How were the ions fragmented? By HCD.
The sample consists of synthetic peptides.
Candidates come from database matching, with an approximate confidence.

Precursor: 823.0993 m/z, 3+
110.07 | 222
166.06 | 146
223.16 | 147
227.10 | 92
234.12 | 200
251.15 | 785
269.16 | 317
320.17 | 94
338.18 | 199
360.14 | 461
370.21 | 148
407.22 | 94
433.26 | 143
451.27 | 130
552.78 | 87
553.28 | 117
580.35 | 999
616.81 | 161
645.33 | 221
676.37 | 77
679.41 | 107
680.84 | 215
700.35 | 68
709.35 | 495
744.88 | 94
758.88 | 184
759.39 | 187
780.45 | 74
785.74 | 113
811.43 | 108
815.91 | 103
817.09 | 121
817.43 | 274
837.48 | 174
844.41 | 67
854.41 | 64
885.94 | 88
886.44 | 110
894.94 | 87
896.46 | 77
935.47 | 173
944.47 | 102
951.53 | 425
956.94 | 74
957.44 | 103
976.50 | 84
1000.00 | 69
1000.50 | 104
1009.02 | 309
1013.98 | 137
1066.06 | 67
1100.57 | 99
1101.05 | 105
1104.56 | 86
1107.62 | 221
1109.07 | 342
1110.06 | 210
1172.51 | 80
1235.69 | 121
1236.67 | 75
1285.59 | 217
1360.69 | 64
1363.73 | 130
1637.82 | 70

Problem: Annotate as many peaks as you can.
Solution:
immonium H 110.07
a_2 223.16
b_2 251.15
y_2 269.16
b_3-H2O 320.17
b_3 338.18
y_3 370.21
b_7^2 407.22
b_4-H2O 433.26
b_4 451.27
b_9^2 552.78
b_9^2 M+1 553.28
y_5 580.35
b_11^2 616.81
b_12^2 645.33
y_6 679.41
b_13^2 680.84
b_14-H2O^2 700.35
b_14^2 709.35
b_15^2 758.88
b_15^2 M+1 759.39
b_16^2 815.91
parent-H2O^3 817.09
parent-H2O^3 M+1 817.43
y_8 837.48
b_17^2 844.41
b_18-H2O^2 885.94
b_18-H2O^2 M+1 886.44
b_18^2 894.94
y_18^2 896.46
b_19-H2O^2 935.47
b_19^2 944.47
y_9 951.53
b_8 976.50
y_20-H2O^2 1000.00
y_20-NH3^2 1000.50
y_20^2 1009.02
y_22-NH3^2 1100.57
b_9 1104.56
y_11 1107.62
y_22^2 1109.07
y_15 1363.73
y_17-NH3 1637.82

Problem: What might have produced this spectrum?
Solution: LHSLPQHYQGAGAGVNGTVPLTHI (prob. 99%)

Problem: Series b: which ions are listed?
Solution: b2, b3, b4, b7, b8, b9, b11, b12, b13, b14, b15, b16, b17, b18 and b19.

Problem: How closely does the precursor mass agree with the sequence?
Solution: m/z (calc) = 823.0995; error = -0.3 ppm.